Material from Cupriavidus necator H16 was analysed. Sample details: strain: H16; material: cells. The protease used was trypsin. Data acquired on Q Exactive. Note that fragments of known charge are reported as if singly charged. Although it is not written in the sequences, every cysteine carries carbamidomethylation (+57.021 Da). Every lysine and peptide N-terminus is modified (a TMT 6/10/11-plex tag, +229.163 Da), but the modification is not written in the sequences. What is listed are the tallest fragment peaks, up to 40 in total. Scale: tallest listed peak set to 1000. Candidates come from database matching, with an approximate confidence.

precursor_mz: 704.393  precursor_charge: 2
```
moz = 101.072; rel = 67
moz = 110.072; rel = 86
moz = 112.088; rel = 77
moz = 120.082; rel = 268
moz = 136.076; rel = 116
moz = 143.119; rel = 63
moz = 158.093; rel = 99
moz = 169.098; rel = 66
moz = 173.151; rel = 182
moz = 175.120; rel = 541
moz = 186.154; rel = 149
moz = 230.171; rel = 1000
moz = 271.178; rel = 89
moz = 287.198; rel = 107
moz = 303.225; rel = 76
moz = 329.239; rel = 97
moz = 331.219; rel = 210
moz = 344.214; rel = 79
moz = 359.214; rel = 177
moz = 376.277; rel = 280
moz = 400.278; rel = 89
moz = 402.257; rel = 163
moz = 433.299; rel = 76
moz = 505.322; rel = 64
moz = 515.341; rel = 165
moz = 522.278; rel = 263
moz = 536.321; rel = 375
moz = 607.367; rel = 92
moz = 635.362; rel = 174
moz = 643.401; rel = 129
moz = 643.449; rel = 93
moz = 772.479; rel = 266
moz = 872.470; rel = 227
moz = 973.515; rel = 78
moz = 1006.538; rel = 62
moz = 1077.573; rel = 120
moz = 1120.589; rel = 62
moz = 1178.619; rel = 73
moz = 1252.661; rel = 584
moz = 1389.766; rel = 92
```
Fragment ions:
- 101.072: Q immonium
- 112.088: R-NH3 immonium
- 120.082: F immonium
- 158.093: y1-NH3
- 175.120: y1
- 230.171: tag ion
- 271.178: y2-NH3
- 303.225: a1
- 331.219: b1
- 402.257: b2
- 515.341: b3
- 536.321: y4
- 643.401: b4
- 872.470: b6
- 973.515: b7
- 1006.538: y8
- 1077.573: y9
- 1120.589: b8
Assignment: TALQNDTFLR
Estimated probability: 99%
Next best: none close
Molecular formula: C59[13C]4H103N16[15N]O19
Matched intensity: 54%
Backbone bonds with an ion: 8 of 9
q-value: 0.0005